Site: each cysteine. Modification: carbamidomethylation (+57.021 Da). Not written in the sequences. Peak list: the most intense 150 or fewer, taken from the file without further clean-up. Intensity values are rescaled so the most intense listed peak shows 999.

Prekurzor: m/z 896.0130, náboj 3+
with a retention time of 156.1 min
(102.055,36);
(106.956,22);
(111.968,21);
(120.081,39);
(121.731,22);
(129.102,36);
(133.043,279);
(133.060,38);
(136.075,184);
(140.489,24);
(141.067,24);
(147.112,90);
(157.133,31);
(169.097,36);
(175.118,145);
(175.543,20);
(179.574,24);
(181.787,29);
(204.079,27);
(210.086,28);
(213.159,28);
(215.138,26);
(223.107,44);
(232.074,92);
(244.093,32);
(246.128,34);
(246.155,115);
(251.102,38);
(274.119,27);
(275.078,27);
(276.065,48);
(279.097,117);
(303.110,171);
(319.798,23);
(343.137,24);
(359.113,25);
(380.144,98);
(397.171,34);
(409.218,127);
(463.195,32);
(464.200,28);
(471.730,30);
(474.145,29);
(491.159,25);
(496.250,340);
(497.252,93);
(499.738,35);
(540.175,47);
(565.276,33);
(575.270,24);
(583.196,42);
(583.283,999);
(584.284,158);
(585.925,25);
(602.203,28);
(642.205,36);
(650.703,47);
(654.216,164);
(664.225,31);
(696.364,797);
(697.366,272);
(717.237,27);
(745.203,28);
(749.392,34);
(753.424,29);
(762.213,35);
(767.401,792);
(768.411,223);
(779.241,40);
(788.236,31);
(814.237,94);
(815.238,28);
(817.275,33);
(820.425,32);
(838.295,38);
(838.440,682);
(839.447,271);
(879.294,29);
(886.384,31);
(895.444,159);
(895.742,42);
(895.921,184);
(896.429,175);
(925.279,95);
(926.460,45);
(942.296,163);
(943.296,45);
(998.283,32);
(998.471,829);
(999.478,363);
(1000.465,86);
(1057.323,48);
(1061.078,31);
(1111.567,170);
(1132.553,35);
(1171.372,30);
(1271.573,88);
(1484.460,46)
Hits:
#1 YDTCNCQN(deam)NEDCLCAALSSYAR - weak, 60%
#2 YDTCNCQ(deam)NNEDCLCAALSSYAR - very weak, 20%
#3 YDTCNCQNN(deam)EDCLCAALSSYAR - very weak, 15%
Protein: Mucin-2 (MUC2, Q02817) | Measured neutral mass: 2685.017 Da
Peak assignments (best match):
m/z 102.055: Imm-E
m/z 133.043: Imm-C(cam)
m/z 136.075: Imm-Y
m/z 175.118: y1
m/z 204.079: CA-CO internal
m/z 232.074: CA internal
m/z 244.093: QN(deam) internal
m/z 246.128: CL-CO internal
m/z 246.155: y2
m/z 251.102: a2
m/z 274.119: CL internal
m/z 275.078: CN internal
m/z 276.065: DC internal
m/z 279.097: b2
m/z 303.110: CAA internal
m/z 380.144: b3
m/z 409.218: y3
m/z 474.145: N(deam)NED internal
m/z 496.250: y4
m/z 497.252: y4 13C
m/z 499.738: y9²⁺
m/z 540.175: b4
m/z 565.276: y5-H2O
m/z 583.283: y5
m/z 584.284: y5 13C
m/z 654.216: b5
m/z 696.364: y6
m/z 697.366: y6 13C
m/z 749.392: y7-H2O
m/z 767.401: y7
m/z 768.411: y7 13C
m/z 820.425: y8-H2O
m/z 838.440: y8
m/z 839.447: y8 13C
m/z 925.279: b7-NH3
m/z 998.471: y9
m/z 999.478: y9 13C
m/z 1057.323: b8
m/z 1171.372: b9
m/z 1271.573: y11

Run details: Material from Homo sapiens was analysed. Sample conditions: material: colorectal tissue, microdissected cells (FFPE); clinical group: normal mucosa. The proteins underwent trypsin digestion. The method of fragmentation was HCD.